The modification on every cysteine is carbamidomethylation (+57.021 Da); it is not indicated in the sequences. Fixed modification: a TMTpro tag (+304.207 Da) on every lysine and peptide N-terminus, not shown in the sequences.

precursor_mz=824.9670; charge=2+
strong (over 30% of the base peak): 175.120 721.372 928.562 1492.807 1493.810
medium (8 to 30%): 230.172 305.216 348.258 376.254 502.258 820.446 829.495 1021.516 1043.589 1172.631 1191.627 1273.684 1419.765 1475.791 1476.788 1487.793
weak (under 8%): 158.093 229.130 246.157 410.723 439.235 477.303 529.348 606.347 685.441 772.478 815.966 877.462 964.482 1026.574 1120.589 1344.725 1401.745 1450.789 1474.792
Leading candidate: ATEDVGSGVALVAR
Confidence in the match: 99%
Other contenders: none close
PTMs: only the fixed ones
Molecular formula: C64[13C]7H122N18[15N]2O24
Calculated monoisotopic mass: 1647.9116 Da
Mass error: +4.7 ppm
Cleavages seen: 12 of 13
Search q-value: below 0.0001
Peak identities:
y10	928.562
b4	721.372
y1	175.120
b8	1021.516
y13	1273.684
b1	376.254
y9	829.495
y11	1043.589
b5	820.446
whole tag	305.216
a1	348.258
y12	1172.631
b10	1191.627
y7	685.441
b9	1120.589
y2-NH3	229.130
b2	477.303
y5	529.348
y1-NH3	158.093
b6	877.462
y2	246.157
y8	772.478
b3	606.347
prec-H2O++	815.966
y11-NH3	1026.574

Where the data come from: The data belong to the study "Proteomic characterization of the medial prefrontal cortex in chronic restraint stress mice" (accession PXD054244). The sample under study is from Mus musculus. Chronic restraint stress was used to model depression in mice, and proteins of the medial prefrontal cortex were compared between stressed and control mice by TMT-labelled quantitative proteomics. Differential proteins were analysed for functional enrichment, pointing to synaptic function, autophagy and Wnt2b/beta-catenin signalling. Sample conditions: material: medial prefrontal cortex. Cleaved with trypsin. MS instrument: Orbitrap Fusion Lumos.